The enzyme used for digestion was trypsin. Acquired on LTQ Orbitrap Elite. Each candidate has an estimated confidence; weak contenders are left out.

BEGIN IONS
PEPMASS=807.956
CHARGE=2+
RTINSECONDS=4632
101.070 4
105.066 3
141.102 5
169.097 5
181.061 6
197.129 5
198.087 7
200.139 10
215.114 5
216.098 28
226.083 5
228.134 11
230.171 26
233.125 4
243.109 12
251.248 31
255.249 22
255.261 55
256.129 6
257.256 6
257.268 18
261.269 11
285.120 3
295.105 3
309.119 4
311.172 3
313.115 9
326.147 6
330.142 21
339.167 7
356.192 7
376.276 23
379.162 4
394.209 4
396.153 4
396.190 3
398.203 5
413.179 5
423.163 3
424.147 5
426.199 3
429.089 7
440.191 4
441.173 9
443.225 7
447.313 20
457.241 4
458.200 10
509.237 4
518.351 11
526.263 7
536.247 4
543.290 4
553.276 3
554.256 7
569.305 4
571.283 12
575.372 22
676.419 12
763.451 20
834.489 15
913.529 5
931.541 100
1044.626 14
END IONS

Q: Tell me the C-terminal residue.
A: Lysine, symbol K.

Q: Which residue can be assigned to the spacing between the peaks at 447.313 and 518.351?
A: Gap of 71.038 observed, consistent with residue mass 71.037 for alanine (A).

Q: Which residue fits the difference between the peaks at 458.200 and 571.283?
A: The step is 113.083; leucine or isoleucine (L/I) has residue mass 113.084 and matches it.

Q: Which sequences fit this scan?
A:
* GASQNIIPASTGAAK[TMT6plex] [0.99]

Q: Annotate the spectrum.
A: 376.28 y1+ | 447.31 y2+ | 518.35 y3+ | 575.37 y4+ | 676.42 y5+ | 763.45 y6+ | 834.49 y7+ | 931.54 y8+ | 1044.63 y9+ | 216.10 b3+ | 458.20 b5+ | 571.28 b6+ | 913.53 y8-H2O+ | 198.09 b3-H2O+ | 326.15 b4-H2O+ | 440.19 b5-H2O+ | 441.17 b5-NH3+ | 553.28 b6-H2O+ | 554.26 b6-NH3+ | 101.07 a2+ | 543.29 a6+ | 141.10 int PA-CO | 169.10 int PA | 200.14 int NI-CO | 215.11 int QN-CO | 228.13 int NI | 243.11 int QN | 256.13 int PAS | 330.14 int SQN | 356.19 int QNI | 443.23 int SQNI | 230.17 whole tag

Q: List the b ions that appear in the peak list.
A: b3, b5 and b6.